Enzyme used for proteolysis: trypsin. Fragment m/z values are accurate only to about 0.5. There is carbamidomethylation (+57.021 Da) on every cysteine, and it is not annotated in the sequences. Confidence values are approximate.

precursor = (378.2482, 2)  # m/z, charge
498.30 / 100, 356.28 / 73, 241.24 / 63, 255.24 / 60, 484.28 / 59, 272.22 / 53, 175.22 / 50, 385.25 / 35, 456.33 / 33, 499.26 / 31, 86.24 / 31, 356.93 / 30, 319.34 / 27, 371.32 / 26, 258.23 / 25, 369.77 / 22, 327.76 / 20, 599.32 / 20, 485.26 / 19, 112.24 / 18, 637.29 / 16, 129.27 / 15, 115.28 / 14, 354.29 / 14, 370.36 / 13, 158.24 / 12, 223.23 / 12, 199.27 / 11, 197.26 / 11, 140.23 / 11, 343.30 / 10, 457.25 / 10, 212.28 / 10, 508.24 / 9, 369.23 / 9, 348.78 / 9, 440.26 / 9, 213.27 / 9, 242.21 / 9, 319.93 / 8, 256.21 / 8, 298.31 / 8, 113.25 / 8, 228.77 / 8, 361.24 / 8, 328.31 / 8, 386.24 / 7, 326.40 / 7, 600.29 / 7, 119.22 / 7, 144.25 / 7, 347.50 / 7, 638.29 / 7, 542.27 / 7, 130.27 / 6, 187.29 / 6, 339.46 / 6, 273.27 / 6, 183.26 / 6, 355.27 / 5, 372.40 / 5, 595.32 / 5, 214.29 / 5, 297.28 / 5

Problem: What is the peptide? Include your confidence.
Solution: KKGGPLR, 85%

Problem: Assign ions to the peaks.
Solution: 86.24 = immonium L/I, 175.22 = y1, 297.28 = b3-17, 354.29 = b4-17, 369.23 = prec-18(2+), 371.32 = b4, 372.40 = b4 isotope, 385.25 = y3, 386.24 = y3 isotope

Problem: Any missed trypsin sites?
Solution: Uncut after K1 and K2; total 2.

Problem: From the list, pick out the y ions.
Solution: y1 and y3.

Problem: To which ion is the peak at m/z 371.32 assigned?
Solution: Identity of m/z 371.32: b4 - the first 4 residues (KKGG), charge 1+.